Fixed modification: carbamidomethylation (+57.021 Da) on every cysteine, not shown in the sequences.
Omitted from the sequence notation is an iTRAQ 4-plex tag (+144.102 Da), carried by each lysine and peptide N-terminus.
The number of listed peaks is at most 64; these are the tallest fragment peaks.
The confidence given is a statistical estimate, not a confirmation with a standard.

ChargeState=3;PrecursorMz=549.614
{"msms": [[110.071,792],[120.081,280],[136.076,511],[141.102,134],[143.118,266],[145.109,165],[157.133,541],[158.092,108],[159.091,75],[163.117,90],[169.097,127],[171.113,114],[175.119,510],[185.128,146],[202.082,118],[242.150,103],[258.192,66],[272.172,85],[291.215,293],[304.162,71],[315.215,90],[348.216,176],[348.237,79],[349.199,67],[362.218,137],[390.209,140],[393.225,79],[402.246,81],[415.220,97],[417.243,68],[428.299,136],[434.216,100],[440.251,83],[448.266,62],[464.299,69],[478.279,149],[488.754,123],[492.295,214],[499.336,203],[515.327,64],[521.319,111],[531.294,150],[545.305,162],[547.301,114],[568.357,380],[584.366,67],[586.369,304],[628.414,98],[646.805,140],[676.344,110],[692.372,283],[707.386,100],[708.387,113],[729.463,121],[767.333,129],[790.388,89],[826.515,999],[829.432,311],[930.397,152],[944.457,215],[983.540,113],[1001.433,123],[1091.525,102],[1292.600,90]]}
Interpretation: FTVYTTNELQMR
Match confidence: near certain
Mods: only the fixed ones
Elemental formula: C70[13C]3H115N18[15N]O22S
Matched intensity: 21%
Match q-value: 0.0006
Source protein: Sperm acrosome membrane-associated protein 1 (Spaca1, Q9DA48)
Taxon: Mus musculus
Observed mass: 1645.820 Da
Residues the ladder does not order: F1-T2, Y4-T6, Q10-M11
Peak labels: 120.081 [imm. F]; 136.076 [imm. Y]; 145.109 [whole tag]; 158.092 [y(1)-NH3]; 175.119 [y(1)]; 393.225 [b(2)]; 434.216 [y(3)]; 464.299 [a(3)]; 492.295 [b(3)]; 547.301 [y(4)]; 676.344 [y(5)]; 790.388 [y(6)]

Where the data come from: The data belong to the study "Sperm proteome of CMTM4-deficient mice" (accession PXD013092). Sample: Mus musculus. Sample details: material: sperm; itraq mix: Cmtm4 knockout and wild type. The sample was digested using trypsin. Acquisition instrument: Q Exactive.